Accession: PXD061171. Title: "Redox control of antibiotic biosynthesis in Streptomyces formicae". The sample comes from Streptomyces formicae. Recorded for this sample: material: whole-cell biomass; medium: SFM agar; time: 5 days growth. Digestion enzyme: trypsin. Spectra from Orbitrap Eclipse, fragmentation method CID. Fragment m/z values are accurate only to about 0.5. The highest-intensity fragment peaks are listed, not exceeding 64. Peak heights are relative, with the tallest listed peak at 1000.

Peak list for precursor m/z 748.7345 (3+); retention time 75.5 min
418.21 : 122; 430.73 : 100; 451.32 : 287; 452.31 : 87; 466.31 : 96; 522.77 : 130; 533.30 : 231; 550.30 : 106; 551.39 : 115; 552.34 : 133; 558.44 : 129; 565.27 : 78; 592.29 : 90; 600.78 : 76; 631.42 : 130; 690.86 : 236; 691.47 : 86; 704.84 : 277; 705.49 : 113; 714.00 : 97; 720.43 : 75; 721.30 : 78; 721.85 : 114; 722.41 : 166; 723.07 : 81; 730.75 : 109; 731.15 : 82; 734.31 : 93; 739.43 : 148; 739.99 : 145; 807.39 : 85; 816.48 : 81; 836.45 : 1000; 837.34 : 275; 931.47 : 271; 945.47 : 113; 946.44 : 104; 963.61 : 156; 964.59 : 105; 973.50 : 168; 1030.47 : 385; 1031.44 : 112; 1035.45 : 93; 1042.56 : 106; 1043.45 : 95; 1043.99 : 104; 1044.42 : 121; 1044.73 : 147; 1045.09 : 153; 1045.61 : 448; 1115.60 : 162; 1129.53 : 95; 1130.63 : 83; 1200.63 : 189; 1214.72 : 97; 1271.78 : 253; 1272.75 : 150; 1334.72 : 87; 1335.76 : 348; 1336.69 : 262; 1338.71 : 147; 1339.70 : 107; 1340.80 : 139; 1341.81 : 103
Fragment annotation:
592.29,y6
739.43,y7 +F
836.45,y8 +P
973.50,y9 +H
1030.47,y10 +G
1129.53,y11 +V
565.27,y11^2
1200.63,y12 +A
600.78,y12^2
807.39,y17^2
631.42,b3 +[TMTpro]-LNV
931.47,b7
1044.73,b8 +I
1115.60,b9 +A
1214.72,b10 +V
1271.78,b11 +G
704.84,b12^2 +H
837.34,y8 13C
1031.44,y10 13C
1130.63,y11 13C
1272.75,b11 13C
Matches:
#1 [TMTpro]-LNVN[Deamidated]GGAIAVGHPFGMTGAR, likely
#2 [TMTpro]-LN[Deamidated]VNGGAIAVGHPFGMTGAR, long shot
Same sequence; the site is what is uncertain.
Measured neutral mass: 2243.182 Da